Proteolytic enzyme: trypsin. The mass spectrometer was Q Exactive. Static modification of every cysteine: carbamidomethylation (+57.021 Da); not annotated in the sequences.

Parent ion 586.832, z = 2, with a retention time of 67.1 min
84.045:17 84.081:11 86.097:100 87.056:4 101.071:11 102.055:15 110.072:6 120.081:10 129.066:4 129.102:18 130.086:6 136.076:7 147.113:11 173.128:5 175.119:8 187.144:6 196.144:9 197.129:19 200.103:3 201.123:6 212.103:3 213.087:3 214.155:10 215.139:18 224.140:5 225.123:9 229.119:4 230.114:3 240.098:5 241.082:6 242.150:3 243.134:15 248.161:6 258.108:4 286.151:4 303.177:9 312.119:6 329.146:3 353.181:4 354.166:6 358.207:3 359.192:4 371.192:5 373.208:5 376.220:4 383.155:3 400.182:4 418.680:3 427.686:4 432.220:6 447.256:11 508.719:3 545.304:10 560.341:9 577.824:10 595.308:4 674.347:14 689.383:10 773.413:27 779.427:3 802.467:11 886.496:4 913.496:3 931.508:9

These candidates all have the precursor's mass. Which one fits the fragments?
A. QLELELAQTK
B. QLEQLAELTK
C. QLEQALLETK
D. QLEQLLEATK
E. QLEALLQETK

Answer: A

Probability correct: 99%
Assignments: immonium E-H2O 84.05, immonium K-NH3 84.08, immonium L/I 86.10, a1 101.07, immonium E 102.06, y1-H2O 129.10, y1-NH3 130.09, y1 147.11, internal AQ 200.10, internal QT-H2O 212.10, a2 214.16, internal LE-CO 215.14, b2-H2O 224.14, b2-NH3 225.12, internal QT 230.11, b2 242.15, internal LE 243.13, y2 248.16, b3-H2O 353.18, b3-NH3 354.17, y3-H2O 358.21, y3-NH3 359.19, b3 371.19, y3 376.22, y4 447.26, y5 560.34, precursor-H2O^2+ 577.82, b5-H2O 595.31, y6 689.38, b7-H2O 779.43, y7 802.47, y8-H2O 913.50, y8 931.51